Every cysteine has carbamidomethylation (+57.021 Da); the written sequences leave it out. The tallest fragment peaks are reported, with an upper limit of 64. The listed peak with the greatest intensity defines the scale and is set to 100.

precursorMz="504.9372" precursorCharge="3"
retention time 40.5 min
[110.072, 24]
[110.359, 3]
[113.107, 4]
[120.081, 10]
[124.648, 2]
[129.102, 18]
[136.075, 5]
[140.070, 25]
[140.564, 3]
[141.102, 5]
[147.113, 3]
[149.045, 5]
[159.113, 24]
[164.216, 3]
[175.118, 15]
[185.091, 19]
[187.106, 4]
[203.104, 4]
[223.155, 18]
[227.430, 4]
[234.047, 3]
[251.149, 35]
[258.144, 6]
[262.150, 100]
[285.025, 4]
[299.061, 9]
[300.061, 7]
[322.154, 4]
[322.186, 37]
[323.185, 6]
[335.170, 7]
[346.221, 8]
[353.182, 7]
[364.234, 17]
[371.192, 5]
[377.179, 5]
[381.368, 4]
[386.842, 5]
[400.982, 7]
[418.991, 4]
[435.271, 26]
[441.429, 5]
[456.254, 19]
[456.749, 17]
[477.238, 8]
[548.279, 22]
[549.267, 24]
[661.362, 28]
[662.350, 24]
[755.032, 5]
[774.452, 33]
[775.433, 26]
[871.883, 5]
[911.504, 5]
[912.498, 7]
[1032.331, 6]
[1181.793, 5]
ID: ETSVALHLIATN(deam)SR
Reliability: 0.99
PTMs: deamidation on N12
Bonds covered: 7 of 13
Protein: E3 ubiquitin-protein ligase parkin (PRKN, O60260)
Position in protein: 221-234
Taxon: Homo sapiens
Neutral mass: 1511.790 Da
Explained peaks:
* 110.072 = H immonium
* 175.118 = y1
* 203.104 = a2
* 258.144 = int. SVA
* 262.150 = y2
* 322.186 = int. ALH
* 364.234 = int. LHL
* 377.179 = y3
* 435.271 = int. ALHL
* 456.749 = y8^2
* 549.267 = y5
* 662.350 = y6
* 775.433 = y7
* 912.498 = y8

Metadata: The biological material was derived from Homo sapiens. Peptides were generated by digestion with trypsin. The fragmentation method was HCD.